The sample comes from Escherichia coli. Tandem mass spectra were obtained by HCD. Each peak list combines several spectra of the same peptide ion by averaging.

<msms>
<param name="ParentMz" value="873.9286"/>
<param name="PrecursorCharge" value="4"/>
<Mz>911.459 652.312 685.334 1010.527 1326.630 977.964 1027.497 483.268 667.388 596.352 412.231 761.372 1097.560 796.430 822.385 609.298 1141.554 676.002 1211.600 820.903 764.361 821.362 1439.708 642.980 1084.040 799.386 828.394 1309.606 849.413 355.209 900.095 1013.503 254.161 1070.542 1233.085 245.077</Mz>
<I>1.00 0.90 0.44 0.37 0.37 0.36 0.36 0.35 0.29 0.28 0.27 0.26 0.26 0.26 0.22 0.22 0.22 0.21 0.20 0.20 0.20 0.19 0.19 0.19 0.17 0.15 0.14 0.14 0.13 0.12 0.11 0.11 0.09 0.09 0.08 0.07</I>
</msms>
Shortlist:
#1 RPGMYTDTTRPNHLGQEVIDNSVDEALAGHAK | 0.99
Modifications: none; Molecular formula: C147H234N46O51S; Calculated mass: 3491.6852 Da; Share of listed intensity explained: 90%; Bond coverage: 19 of 31; Source protein: DNA topoisomerase 4 subunit B (parE, P20083); Protein positions: 22-53; Residues whose order the peaks leave open: R1-P2, G3-D7, T8-H13, H30-K32
Identified fragments:
int(DE) 245.077
b2 254.161
y3 355.209
y4 412.231
y5 483.268
y6 596.352
b16^3 609.298
b17^3 652.312
y7 667.388
b18^3 685.334
b20^3 761.372
b13^2 764.361
y8 796.430
b21^3 799.386
b14^2 820.903
b7 821.362
b22^3 828.394
b15^2 849.413
y9 911.459
b17^2 977.964
y10 1010.527
b18^2 1027.497
b19^2 1084.040
y11 1097.560
b20^2 1141.554
y12 1211.600
b22-H2O^2 1233.085
y13-NH3 1309.606
y13 1326.630
y14 1439.708